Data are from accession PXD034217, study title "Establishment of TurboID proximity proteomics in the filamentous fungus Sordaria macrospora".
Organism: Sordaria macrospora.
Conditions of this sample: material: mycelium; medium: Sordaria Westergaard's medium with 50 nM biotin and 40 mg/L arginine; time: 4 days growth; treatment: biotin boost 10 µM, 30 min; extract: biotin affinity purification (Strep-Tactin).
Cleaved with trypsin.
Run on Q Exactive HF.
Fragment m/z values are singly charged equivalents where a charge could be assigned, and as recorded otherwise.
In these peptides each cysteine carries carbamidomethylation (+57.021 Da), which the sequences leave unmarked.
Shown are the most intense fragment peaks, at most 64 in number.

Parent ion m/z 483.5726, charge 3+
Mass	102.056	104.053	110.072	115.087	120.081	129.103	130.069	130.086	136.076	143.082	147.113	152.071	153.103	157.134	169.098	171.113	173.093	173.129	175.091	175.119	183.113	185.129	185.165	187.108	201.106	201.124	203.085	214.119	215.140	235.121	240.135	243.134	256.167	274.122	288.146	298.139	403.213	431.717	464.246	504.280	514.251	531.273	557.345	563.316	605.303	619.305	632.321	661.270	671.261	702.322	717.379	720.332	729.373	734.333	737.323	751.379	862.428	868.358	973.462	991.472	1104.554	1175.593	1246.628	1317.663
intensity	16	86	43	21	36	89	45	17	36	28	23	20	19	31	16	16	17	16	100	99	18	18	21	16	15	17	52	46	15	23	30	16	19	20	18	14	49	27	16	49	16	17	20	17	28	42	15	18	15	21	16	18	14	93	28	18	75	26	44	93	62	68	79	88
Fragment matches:
  175.119 y1 +R
  504.280 y4 +SIE
  619.305 y5 +D
  734.333 y6 +D
  862.428 y7 +K
  431.717 y7^2+
  991.472 y8 +E
  1104.554 y9 +L
  1175.593 y10 +A
  1246.628 y11 +A
  1317.663 y12 +A
  203.085 b2 +MA
  274.122 b3 +A
  973.462 y8-H2O
  175.091 a2
  115.087 int AA-CO
  143.082 int AA
  157.134 int AL-CO
  173.129 int SI-CO
  183.113 int SI-H2O
  185.129 int AL
  201.124 int SI
  214.119 int AAA
  215.140 int LE-CO
  243.134 int LE
  256.167 int AAL
  102.056 imm. E
  104.053 imm. M
Candidate sequences:
  MAAALEKDDSIER | 0.99
Monoisotopic mass: 1447.6977 Da; Precursor error: -1.2 ppm; Explained intensity: 61%; Backbone bonds with an ion: 10 of 12; Protein: DUF6314 domain-containing protein (SMACR_01467, A0A8S8ZS00); Neutral mass: 1447.696 Da; Residues the ladder does not order: S10-E12